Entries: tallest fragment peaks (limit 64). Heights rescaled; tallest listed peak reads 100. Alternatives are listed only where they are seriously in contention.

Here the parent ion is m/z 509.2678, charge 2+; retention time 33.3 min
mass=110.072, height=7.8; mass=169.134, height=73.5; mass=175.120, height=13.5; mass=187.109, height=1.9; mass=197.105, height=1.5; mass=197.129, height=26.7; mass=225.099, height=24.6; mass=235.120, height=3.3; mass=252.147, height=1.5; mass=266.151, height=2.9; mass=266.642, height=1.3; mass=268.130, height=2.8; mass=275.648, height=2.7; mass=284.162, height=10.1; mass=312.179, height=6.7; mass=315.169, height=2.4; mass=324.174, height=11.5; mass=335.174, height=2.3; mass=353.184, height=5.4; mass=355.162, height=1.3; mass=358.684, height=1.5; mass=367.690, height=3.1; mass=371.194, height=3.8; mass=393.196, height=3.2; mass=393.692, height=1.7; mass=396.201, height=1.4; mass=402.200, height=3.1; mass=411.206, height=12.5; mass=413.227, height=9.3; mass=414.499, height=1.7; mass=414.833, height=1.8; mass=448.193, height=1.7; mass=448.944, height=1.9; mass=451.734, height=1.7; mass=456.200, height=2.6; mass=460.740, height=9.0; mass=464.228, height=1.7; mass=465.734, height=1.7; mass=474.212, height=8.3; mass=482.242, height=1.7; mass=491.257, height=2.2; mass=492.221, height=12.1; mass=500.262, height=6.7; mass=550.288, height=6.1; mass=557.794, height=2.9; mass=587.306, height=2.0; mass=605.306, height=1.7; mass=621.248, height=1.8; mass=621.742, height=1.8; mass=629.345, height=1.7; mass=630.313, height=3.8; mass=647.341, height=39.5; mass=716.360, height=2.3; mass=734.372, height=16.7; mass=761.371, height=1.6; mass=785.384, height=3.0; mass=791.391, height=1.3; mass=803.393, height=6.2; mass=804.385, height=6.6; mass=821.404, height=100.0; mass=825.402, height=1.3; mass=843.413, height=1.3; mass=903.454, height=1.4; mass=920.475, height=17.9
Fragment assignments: 175.12 = y1; 312.18 = y2; 413.23 = y3; 550.29 = y4; 275.65 = y4++; 647.34 = y5; 324.17 = y5++; 734.37 = y6; 367.69 = y6++; 821.40 = y7; 411.21 = y7++; 920.48 = y8; 460.74 = y8++; 197.13 = b2; 284.16 = b3; 371.19 = b4; 605.31 = b6; 843.41 = b8; 396.20 = y3-NH3; 266.64 = y4-H2O++; 630.31 = y5-NH3; 315.17 = y5-H2O++; 716.36 = y6-H2O; 358.68 = y6-H2O++; 803.39 = y7-H2O; 804.39 = y7-NH3; 402.20 = y7-H2O++; 903.45 = y8-NH3; 451.73 = y8-H2O++; 266.15 = b3-H2O; 353.18 = b4-H2O; 825.40 = b8-H2O; 169.13 = a2; 500.26 = parent-H2O++; 187.11 = VS internal; 235.12 = PH internal; 110.07 = imm. H
Peptide call: PVSSPHTHR
Match probability: 0.99
Modified residues: none
Elemental formula: C43H68N16O13
Theoretical neutral mass: 1016.5152 Da
Error: +5.8 ppm
Backbone bonds with an ion: 8 of 8
Source protein: Epidermal growth factor receptor kinase substrate 8-like protein 2 (EPS8L2, Q9H6S3)
Residues: 477-485
Measured neutral mass: 1016.521 Da
Order taken from the database: none

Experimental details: Species of origin: Homo sapiens. Spectra were acquired by HCD fragmentation.